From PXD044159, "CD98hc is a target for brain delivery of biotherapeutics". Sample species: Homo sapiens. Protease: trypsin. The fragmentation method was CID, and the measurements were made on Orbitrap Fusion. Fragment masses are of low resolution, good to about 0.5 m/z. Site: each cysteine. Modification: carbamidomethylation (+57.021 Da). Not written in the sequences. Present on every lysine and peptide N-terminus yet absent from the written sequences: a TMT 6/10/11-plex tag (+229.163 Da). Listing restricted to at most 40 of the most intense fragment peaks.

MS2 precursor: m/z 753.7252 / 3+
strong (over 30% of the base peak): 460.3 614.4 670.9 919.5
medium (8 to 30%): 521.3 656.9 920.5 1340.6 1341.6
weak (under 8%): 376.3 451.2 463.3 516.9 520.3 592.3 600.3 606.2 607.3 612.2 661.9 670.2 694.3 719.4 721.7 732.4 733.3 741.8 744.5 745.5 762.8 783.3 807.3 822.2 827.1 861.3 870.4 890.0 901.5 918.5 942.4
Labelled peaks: 376.3 = y1 +K | 463.3 = y2 +S | 520.3 = y3 +G | 607.3 = y4 +S | 694.3 = y5 +S | 919.5 = y8 +PAG | 460.3 = y8^2+ | 516.9 = y9^2+ +I | 521.3 = b8^2+ | 614.4 = b9^2+ +W | 1340.6 = b10 +I | 670.9 = b10^2+ | 719.4 = b11^2+ +P | 783.3 = b13^2+ +AG | 827.1 = b14^2+ +S | 870.4 = b15^2+ +S | 942.4 = b17^2+ +GS | 733.3 = y6-H2O | 901.5 = y8-H2O | 661.9 = b10-H2O^2+ | 890.0 = b16-H2O^2+ | 920.5 = y8 13C | 1341.6 = b10 13C
Sequence: LAHACGSDWIPAGSSGSK
Conf.: firm, 99%
Formula: C92[13C]8H157N25[15N]2O30S
Theoretical neutral mass: 2258.1519 Da
Precursor mass error: +0.8 ppm
Cleavages seen: 9 of 17
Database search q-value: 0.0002
Protein match: Neurochondrin (NCDN, Q9UBB6)
Residues: 288-305